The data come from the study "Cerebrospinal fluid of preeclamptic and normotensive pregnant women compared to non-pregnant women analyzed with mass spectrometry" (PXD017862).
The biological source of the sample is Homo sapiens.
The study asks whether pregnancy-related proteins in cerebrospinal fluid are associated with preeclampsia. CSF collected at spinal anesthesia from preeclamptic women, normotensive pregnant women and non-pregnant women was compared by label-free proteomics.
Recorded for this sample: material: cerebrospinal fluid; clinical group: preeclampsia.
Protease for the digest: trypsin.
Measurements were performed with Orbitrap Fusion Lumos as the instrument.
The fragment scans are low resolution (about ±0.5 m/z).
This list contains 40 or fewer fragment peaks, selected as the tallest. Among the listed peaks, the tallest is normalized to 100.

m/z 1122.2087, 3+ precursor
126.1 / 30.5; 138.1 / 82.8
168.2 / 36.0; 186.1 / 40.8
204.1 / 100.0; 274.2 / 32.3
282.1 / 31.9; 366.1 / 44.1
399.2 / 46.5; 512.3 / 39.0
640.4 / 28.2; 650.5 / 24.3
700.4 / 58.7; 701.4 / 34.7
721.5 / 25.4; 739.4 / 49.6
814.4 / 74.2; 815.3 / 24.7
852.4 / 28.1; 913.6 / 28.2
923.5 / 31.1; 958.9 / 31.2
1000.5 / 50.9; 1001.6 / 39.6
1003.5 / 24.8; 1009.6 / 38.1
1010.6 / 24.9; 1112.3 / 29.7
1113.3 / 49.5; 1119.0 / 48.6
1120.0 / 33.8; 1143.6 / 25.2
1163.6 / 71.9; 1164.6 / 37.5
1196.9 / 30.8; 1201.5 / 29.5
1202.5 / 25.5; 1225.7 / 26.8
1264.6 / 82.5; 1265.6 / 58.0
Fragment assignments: 700.4 [y_6], 814.4 [y_7], 913.6 [y_8], 1000.5 [y_9], 1163.6 [y_10], 1264.6 [y_11], 399.2 [b_4], 512.3 [b_5], 640.4 [b_6], 739.4 [b_7], 852.4 [b_8], 923.5 [b_9], 1201.5 [b_11], 282.1 [b_3-H2O], 721.5 [b_7-H2O], 701.4 [y_6 M+1], 815.3 [y_7 M+1], 1164.6 [y_10 M+1], 1202.5 [b_11 M+1], 1265.6 [y_11 M+1]
Top hit: DSPVIQVLAYDADEGQNADVTYSVNPEDLVK
Confidence: 0.90
PTMs: none; Elemental formula: C146H226N36O55; Calculated monoisotopic mass: 3363.5994 Da; Error: +1.4 ppm; Share of listed intensity explained: 52%; Backbone bonds with an ion: 13 of 30; Organism: Homo sapiens; Residues the ladder does not order: D1-V4, Y10-D11, A12-V20, P26-K31